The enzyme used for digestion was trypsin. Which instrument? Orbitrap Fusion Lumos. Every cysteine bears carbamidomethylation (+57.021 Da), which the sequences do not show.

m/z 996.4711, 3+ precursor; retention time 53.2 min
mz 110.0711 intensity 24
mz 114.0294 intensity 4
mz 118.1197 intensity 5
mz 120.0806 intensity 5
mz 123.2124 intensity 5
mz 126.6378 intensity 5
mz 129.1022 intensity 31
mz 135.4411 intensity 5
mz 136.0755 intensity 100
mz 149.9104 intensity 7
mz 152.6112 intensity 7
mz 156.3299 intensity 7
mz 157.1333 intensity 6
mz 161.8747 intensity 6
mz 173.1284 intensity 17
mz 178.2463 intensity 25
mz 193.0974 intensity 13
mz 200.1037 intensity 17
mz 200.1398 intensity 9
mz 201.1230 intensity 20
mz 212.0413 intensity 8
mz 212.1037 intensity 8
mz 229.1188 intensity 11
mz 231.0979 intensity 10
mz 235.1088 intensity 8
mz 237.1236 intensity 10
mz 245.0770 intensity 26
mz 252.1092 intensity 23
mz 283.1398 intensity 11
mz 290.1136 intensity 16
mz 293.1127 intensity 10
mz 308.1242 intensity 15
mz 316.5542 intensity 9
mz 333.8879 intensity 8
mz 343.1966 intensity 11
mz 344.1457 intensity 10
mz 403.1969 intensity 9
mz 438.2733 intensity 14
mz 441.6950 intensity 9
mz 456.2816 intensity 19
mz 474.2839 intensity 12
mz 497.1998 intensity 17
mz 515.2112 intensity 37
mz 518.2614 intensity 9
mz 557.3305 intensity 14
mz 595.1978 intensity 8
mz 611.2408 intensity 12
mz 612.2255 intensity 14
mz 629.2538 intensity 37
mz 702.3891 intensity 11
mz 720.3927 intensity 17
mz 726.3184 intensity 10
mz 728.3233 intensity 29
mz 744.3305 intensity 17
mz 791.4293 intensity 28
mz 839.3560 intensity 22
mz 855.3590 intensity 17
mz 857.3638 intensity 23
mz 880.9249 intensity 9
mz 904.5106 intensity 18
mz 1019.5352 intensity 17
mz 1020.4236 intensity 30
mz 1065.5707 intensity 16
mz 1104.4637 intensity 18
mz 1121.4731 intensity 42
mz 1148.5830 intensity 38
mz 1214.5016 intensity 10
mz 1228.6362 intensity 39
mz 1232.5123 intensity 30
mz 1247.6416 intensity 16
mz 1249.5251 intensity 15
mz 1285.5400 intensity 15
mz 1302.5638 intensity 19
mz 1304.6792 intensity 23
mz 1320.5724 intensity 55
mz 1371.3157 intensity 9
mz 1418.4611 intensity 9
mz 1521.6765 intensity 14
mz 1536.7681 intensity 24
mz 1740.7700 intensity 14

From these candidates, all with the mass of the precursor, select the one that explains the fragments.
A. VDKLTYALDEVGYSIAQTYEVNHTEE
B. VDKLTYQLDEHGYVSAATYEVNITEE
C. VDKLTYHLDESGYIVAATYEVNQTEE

Answer: A, VDKLTYALDEVGYSIAQTYEVNHTEE.

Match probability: 90%
Peak labels: {"515.21": "y(4)", "629.25": "y(5)", "728.32": "y(6)", "857.36": "y(7)", "1020.42": "y(8)", "1121.47": "y(9)", "1249.53": "y(10)", "1320.57": "y(11)", "1740.77": "y(15)", "343.20": "b(3)", "456.28": "b(4)", "557.33": "b(5)", "720.39": "b(6)", "791.43": "b(7)", "904.51": "b(8)", "1019.54": "b(9)", "1148.58": "b(10)", "1247.64": "b(11)", "1304.68": "b(12)", "497.20": "y(4)-H2O", "611.24": "y(5)-H2O", "612.23": "y(5)-NH3", "839.36": "y(7)-H2O", "1104.46": "y(9)-NH3", "1232.51": "y(10)-NH3", "1302.56": "y(11)-H2O", "438.27": "b(4)-H2O", "702.39": "b(6)-H2O", "1536.77": "b(14)-H2O", "173.13": "internal-SI-CO", "200.10": "internal-AQ", "201.12": "internal-SI", "229.12": "internal-LD", "231.10": "internal-TE", "235.11": "internal-YA", "245.08": "internal-DE", "252.11": "internal-NH", "290.11": "internal-GYS-H2O", "293.11": "internal-YE", "308.12": "internal-GYS", "344.15": "internal-DEV", "110.07": "imm. H", "136.08": "imm. Y"}